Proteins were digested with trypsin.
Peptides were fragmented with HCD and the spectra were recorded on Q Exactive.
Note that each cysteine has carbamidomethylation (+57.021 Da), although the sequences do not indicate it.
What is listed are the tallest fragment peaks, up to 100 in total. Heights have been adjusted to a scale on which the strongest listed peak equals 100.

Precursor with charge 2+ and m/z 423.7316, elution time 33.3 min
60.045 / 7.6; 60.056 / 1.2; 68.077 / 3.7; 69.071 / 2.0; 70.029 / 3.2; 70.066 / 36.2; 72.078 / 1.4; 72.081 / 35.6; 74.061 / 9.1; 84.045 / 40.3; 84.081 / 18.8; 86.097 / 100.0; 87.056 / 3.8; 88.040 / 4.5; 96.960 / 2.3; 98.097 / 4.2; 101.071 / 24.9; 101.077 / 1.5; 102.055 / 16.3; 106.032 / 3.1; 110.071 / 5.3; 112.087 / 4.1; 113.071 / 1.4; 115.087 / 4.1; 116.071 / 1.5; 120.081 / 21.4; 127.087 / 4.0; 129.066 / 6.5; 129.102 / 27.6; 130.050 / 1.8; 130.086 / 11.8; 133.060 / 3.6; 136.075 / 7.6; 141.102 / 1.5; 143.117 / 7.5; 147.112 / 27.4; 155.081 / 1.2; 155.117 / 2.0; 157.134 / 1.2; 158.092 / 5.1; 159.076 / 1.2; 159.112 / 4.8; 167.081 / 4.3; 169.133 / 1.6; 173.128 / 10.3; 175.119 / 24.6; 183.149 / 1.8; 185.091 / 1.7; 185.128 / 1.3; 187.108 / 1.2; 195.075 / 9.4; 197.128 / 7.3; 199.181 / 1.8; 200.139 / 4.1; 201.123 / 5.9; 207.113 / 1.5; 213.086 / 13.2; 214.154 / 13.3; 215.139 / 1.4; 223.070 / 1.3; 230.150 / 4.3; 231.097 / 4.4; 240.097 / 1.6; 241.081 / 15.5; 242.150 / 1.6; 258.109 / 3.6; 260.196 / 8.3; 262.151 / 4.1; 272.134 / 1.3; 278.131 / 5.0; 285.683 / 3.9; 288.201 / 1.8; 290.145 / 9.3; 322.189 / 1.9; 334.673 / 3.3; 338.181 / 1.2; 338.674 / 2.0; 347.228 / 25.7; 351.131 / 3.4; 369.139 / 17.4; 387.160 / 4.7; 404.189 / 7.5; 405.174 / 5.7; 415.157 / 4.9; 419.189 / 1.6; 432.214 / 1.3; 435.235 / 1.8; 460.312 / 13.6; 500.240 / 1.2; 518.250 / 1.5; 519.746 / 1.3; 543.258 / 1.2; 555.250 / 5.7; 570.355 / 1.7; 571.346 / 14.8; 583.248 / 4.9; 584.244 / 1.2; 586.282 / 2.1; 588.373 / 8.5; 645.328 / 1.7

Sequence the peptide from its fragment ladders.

Precursor: m/z 423.7316; charge: 2+; neutral mass: 845.449 Da.

y ladder, starting at 19.018 for water plus a proton, read from the C-terminus:
y1 147.112: +128.094 = K
y2 260.196: +113.084 = L/I
y3 347.228: +87.032 = S
y4 460.312: +113.084 = L/I
y5 588.373: +128.061 = Q
MH+ minus the last y ion: 258.08 = perhaps E + E

Sequence with mass gaps: [258.08]QLSLK. L stands for leucine or isoleucine, which have the same mass.

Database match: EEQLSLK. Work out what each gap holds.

258.08 = EE (calculated 258.085)
Total: 845.449 Da calculated, 845.449 Da from the precursor.

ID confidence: 0.98
Explained peaks:
60.05 → immonium S
84.05 → immonium E-18
84.08 → immonium K-17
86.10 → immonium L/I
101.07 → immonium Q
102.06 → a1
129.10 → y1-18
130.09 → y1-17
147.11 → y1
231.10 → a2
241.08 → b2-18
260.20 → y2
285.68 → y5-18(2+)
347.23 → y3
369.14 → b3-18
460.31 → y4
500.24 → b4
570.36 → y5-18
571.35 → y5-17
588.37 → y5